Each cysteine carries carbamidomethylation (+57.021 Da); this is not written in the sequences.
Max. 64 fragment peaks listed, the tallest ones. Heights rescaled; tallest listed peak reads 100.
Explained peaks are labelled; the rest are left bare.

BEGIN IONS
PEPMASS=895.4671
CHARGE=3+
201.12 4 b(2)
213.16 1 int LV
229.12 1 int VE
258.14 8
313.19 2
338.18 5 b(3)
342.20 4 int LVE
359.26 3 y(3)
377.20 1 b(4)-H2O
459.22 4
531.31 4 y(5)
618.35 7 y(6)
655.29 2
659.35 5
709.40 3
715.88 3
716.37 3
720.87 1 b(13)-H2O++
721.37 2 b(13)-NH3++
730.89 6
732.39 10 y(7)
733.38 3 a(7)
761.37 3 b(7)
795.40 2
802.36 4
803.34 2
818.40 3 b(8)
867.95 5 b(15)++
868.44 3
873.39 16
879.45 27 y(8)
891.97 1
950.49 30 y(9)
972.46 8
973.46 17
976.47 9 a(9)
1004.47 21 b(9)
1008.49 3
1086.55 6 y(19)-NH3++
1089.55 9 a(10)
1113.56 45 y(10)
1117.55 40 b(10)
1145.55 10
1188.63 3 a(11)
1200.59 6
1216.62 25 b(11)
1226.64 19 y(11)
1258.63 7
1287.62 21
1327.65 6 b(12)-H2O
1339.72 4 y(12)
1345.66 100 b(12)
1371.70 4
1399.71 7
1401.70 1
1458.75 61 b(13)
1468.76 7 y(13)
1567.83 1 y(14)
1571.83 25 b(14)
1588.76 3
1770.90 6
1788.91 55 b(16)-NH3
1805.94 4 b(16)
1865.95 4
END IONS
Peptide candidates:
#1 SIHGTQHGWLVELLYAFNSGDLVK (99%)
Mods: none; Chemical formula: C124H186N32O35; Theoretical neutral mass: 2683.3758 Da; Cleavages seen: 16 of 23; Taxon: Nematostella vectensis; Neutral mass: 2683.379 Da; Stretches of unproven order: S1-I2, G4-H7, G20-D21, L22-K24

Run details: The sample was prepared from Nematostella vectensis. Eggs dejellied with cysteine; lysis in 8 M urea/ammonium bicarbonate, DTT/iodoacetamide, trypsin digestion, C18 StageTip desalting; nanoUHPLC 180-min gradient on 50 cm PepMap C18, Q Exactive Plus, data-dependent top-15 HCD. Protein cleavage by trypsin. Multiply charged fragments may be listed at their singly charged m/z, since the data were charge-deconvoluted.